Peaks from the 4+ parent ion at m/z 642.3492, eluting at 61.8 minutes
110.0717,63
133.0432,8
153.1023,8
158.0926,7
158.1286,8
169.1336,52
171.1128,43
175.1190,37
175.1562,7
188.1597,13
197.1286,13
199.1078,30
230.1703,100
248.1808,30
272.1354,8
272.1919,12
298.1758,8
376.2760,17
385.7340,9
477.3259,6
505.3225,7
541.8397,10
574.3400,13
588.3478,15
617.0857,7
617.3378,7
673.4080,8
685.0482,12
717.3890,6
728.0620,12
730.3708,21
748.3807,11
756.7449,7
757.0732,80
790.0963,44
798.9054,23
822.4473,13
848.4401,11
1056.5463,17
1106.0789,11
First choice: TPVSEK(tmt)VTK(tmt)C(cam)C(cam)TESLVNR (confidence 0.99)
Modified residues: a TMT 6/10/11-plex tag on K6, a TMT 6/10/11-plex tag on K9, carbamidomethylation on C10 and carbamidomethylation on C11; Formula: C102[13C]8H190N28[15N]2O35S2; Precursor mass error: +0.6 ppm; Bonds covered: 11 of 17; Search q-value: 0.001; From protein: Albumin (ALB, P02769); Position in protein: 490-507; Measured neutral mass: 2565.368 Da; Residues whose order the peaks leave open: K9-T12, S14-N17
Assignments: y1+ = 175.12, y5+ = 588.35, y6+ = 717.39, y10++ = 748.38, y11++ = 798.91, y12++ = 848.44, y13+++ = 685.05, y14+++ = 728.06, y15+++ = 757.07, y16+++ = 790.10, y17+++ = 822.45, y17++++ = 617.09, b2+ = 199.11, b3+ = 298.18, b12+++ = 617.34, y1-NH3+ = 158.09, y2-NH3+ = 272.14, a2+ = 171.11, int PV-CO = 169.13, int PV = 197.13, int SEK(tmt) = 574.34, int VSEK(tmt) = 673.41, C(cam) immonium = 133.04, intact tag = 230.17

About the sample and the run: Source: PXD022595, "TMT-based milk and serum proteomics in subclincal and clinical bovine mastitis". Source organism: Bos taurus. BCA protein assay; 35 µg protein reduced (DTT), alkylated (IAA), acetone-precipitated, trypsin-digested; TMT sixplex labelling with pooled internal standard; DDA LC-MS/MS on Q Exactive. Experimental condition: material: serum. Proteolysis was carried out with trypsin. The instrument used was Q Exactive.